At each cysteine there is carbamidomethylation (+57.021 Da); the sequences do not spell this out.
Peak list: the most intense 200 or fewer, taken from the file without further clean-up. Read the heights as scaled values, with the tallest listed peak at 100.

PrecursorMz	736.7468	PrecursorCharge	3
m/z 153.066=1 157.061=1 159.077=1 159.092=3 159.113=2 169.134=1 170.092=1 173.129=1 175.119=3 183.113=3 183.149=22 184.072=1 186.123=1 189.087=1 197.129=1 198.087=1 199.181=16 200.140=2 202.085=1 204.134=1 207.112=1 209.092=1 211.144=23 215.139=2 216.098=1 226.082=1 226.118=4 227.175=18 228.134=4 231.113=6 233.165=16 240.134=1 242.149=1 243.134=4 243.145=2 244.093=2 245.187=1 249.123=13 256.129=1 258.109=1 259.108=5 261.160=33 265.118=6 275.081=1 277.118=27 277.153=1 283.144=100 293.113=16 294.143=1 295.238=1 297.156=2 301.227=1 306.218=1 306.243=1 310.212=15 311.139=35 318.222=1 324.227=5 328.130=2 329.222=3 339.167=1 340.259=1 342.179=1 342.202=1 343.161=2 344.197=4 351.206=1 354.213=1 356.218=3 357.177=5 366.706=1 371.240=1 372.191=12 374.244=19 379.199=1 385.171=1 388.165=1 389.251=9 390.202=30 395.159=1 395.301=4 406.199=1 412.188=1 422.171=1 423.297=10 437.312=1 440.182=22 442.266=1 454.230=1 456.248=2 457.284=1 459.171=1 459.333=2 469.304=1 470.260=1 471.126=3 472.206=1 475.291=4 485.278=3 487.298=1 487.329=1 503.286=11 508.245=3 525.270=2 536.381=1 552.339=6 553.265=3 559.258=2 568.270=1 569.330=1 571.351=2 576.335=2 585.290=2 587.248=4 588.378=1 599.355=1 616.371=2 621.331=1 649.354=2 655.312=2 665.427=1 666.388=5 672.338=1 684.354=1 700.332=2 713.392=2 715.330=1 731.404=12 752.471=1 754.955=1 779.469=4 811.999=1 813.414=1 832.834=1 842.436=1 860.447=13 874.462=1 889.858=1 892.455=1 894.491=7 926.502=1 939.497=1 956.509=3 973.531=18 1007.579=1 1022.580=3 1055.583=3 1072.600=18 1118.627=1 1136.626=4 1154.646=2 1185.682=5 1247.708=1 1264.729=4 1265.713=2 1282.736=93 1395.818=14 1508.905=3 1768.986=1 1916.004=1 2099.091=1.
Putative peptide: FYEFILLPIVLENIDKNK
Confidence: very strong
Precursor error: -2.5 ppm | Bonds covered: 12 of 17 | Organism: Plasmodium falciparum | Stretches of unproven order: F1-Y2, N13-D15, K16-K18
Fragment matches: {"183.149": "internal LP-CO", "199.181": "internal IL-CO", "200.140": "internal NI-CO", "211.144": "internal LP", "215.139": "internal LE-CO", "216.098": "internal EN-CO", "226.082": "internal EN-H2O", "227.175": "internal IL", "228.134": "internal NI", "233.165": "internal FI-CO", "243.134": "internal LE", "243.145": "y2-H2O", "244.093": "internal EN", "249.123": "internal EF-CO", "259.108": "internal EF-H2O", "261.160": "internal FI", "265.118": "internal YE-CO", "277.118": "internal EF", "283.144": "a2", "293.113": "internal YE", "310.212": "internal PIV", "311.139": "b2", "324.227": "internal LLP", "339.167": "internal LEN-H2O", "340.259": "internal ILL", "342.202": "internal VLE", "343.161": "internal NID", "357.177": "internal LEN", "371.240": "y3-H2O", "372.191": "internal EFI-H2O", "374.244": "internal FIL", "389.251": "y3", "390.202": "internal EFI", "412.188": "a3", "422.171": "b3-H2O", "423.297": "internal LPIV", "437.312": "internal ILLP", "440.182": "b3", "456.248": "internal VLEN", "470.260": "internal LENI", "472.206": "internal ENID", "487.329": "internal FILL", "503.286": "internal EFIL", "552.339": "internal PIVLE", "553.265": "internal YEFI", "559.258": "a4", "587.248": "b4", "599.355": "y5-H2O", "672.338": "a5", "700.332": "b5", "713.392": "y6-H2O", "731.404": "y6", "754.955": "y13^2+", "813.414": "b6", "842.436": "y7-H2O", "860.447": "y7", "926.502": "b7", "956.509": "y8-NH3", "973.531": "y8", "1072.600": "y9", "1118.627": "b9-H2O", "1185.682": "y10", "1264.729": "y11-H2O", "1265.713": "y11-NH3", "1282.736": "y11", "1395.818": "y12", "1508.905": "y13"}

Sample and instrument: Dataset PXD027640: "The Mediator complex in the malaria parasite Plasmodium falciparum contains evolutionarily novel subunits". The sample comes from Plasmodium falciparum 3D7. Recorded for this sample: strain: 3D7; genotype: PfMed31 HA-tagged; treatment: bait: PfMed31-HA. The proteins underwent trypsin digestion. What were the spectra measured on? Q Exactive.